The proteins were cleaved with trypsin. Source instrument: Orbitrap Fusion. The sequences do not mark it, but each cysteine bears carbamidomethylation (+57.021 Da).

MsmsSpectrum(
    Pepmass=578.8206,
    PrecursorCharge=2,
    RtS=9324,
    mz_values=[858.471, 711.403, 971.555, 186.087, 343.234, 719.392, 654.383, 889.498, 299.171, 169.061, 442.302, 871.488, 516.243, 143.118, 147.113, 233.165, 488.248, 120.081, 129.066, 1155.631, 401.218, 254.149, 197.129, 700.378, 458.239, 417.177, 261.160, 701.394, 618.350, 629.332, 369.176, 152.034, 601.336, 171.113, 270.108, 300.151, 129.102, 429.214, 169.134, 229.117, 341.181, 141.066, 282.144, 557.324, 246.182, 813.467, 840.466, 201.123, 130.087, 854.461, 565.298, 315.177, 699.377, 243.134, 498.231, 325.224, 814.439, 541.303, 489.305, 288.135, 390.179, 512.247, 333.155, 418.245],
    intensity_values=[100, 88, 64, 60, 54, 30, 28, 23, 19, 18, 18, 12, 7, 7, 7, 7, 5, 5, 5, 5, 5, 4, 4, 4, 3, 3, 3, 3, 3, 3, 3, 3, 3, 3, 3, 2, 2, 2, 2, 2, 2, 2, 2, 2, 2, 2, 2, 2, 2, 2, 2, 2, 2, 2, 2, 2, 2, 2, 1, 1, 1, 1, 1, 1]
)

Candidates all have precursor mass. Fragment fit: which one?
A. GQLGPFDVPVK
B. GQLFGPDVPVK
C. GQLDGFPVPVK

B fits best. The counts of b and y ions that match are 9 for A, 11 for B and 8 for C.

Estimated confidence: confident
Peaks accounted for: [(120.081, "imm(F)"), (129.102, "y1-H2O+"), (130.087, "y1-NH3+"), (147.113, "y1+"), (169.061, "b2-NH3+"), (169.134, "int. VP-CO"), (186.087, "b2+"), (197.129, "int. VP"), (233.165, "int. LF-CO"), (246.182, "y2+"), (261.160, "int. LF"), (270.108, "int. GPD"), (282.144, "b3-NH3+"), (299.171, "b3+"), (325.224, "y3-H2O+"), (343.234, "y3+"), (369.176, "int. GPDV"), (417.177, "int. FGPD"), (429.214, "b4-NH3+"), (442.302, "y4+"), (541.303, "y10-H2O++"), (557.324, "y5+"), (654.383, "y6+"), (711.403, "y7+"), (840.466, "y8-H2O+"), (858.471, "y8+"), (971.555, "y9+")]